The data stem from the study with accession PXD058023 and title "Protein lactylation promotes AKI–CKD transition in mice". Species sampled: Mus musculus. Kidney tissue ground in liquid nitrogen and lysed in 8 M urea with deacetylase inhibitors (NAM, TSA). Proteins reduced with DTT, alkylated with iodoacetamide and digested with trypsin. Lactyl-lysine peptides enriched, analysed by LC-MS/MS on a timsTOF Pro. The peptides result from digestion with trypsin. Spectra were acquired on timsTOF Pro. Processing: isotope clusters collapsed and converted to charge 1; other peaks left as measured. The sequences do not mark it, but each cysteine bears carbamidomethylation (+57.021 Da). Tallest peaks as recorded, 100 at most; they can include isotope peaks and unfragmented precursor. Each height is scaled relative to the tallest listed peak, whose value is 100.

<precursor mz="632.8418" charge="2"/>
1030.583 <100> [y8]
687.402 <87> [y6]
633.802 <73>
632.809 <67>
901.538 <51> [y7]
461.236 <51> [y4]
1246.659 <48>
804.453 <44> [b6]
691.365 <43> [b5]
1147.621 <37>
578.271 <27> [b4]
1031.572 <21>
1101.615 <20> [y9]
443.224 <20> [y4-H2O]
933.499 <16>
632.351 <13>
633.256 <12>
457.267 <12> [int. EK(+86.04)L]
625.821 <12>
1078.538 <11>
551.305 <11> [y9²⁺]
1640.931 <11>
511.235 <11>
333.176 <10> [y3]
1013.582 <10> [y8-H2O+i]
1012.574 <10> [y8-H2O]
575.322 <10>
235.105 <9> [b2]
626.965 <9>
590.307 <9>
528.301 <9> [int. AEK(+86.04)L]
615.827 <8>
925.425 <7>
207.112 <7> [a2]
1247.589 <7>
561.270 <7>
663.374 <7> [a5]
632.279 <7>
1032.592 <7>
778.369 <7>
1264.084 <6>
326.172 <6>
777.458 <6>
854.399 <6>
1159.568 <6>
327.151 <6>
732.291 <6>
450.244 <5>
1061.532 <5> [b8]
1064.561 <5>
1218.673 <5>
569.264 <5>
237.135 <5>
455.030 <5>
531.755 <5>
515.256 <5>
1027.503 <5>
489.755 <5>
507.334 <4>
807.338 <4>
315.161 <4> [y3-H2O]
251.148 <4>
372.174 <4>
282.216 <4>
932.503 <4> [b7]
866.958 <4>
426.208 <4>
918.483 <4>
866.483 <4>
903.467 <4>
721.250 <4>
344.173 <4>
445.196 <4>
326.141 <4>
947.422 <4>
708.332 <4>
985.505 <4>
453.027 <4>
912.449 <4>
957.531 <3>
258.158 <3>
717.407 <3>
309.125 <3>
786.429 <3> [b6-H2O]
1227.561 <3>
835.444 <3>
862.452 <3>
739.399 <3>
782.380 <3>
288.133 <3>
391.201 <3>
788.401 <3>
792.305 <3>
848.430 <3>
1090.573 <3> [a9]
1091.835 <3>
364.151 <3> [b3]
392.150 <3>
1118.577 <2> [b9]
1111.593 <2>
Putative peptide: YAEK(+86.04)LIQEGK (90%)
Calculated monoisotopic mass: 1263.6711 Da
Precursor mass error: -1.6 ppm
Share of listed intensity explained: 47%
Cleavages seen: 9 of 9
Source protein: Bifunctional glutamate/proline--tRNA ligase (Eprs1, Q8CGC7)
Residues: 279-288
Precursor neutral mass: 1263.669 Da
Residues whose order the peaks leave open: none